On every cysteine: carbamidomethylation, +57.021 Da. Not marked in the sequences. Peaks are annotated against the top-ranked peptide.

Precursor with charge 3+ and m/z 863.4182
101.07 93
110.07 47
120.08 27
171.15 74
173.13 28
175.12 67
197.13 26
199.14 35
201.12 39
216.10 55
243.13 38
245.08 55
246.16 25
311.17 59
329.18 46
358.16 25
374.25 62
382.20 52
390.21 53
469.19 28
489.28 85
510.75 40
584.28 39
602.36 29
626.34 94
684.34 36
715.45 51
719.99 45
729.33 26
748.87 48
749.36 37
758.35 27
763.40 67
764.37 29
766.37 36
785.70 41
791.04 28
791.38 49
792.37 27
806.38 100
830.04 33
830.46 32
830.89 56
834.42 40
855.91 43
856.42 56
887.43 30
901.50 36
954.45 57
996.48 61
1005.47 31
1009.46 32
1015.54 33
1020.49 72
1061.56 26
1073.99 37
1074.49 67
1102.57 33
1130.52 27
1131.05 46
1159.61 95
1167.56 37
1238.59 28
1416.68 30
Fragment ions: nothing assigned
Top candidate: not identified
Precursor neutral mass: 2587.233 Da

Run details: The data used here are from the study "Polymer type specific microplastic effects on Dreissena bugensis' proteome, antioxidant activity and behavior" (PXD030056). Sample: Dreissena rostriformis bugensis. Sample conditions: material: digestive gland. Digestion of the proteins employed trypsin. Spectra from Q Exactive HF-X.